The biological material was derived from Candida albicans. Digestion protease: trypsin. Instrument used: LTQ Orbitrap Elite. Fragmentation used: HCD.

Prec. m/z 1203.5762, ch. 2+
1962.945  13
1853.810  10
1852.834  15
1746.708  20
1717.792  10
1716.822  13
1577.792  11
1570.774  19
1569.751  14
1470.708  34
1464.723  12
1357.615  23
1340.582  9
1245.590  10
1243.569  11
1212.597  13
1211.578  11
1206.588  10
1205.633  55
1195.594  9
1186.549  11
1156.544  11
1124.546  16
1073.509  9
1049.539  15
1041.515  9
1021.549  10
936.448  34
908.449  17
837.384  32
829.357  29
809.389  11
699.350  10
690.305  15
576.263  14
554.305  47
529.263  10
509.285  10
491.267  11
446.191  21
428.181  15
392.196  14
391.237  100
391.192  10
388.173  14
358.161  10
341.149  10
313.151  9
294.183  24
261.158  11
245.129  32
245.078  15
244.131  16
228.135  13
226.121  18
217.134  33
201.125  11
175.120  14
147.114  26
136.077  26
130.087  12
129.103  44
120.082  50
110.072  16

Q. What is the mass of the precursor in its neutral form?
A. In daltons, 2405.138, from (m/z − 1.00728) × 2.

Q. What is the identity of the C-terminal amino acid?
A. Residue: lysine (K).

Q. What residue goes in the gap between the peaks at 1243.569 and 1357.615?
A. The gap equals 114.046 and corresponds to asparagine (N), which has a residue mass of 114.043.

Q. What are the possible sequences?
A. KDDSPFFVLNSDVIC[Carbamidomethyl]DYPFK (0.99)

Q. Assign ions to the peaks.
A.
  120.082 immonium F
  129.103 y_1-H2O
  130.087 y_1-NH3
  136.077 immonium Y
  147.114 y_1
  217.134 int. PF-CO
  226.121 b_2-H2O
  228.135 int. LN
  244.131 b_2
  245.129 int. PF
  294.183 y_2
  341.149 b_3-H2O
  391.237 y_3
  392.196 int. PFF
  428.181 b_4-H2O
  446.191 b_4
  491.267 int. PFFV
  554.305 y_4
  690.305 b_6
  809.389 a_7
  829.357 y_6
  837.384 b_7
  936.448 b_8
  1041.515 y_8
  1049.539 b_9
  1073.509 y_18-NH3^2
  1156.544 y_9
  1243.569 y_10
  1340.582 y_11-NH3
  1357.615 y_11
  1464.723 b_13
  1470.708 y_12
  1569.751 y_13
  1577.792 b_14
  1716.822 y_14
  1852.834 b_16

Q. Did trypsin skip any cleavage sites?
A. The peptide has 1, after K1.

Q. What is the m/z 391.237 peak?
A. At m/z 391.237: y_3, corresponding to the last 3 residues (PFK), charge 1+.

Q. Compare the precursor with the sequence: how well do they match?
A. m/z (calc) = 1203.5698; error = +5.4 ppm.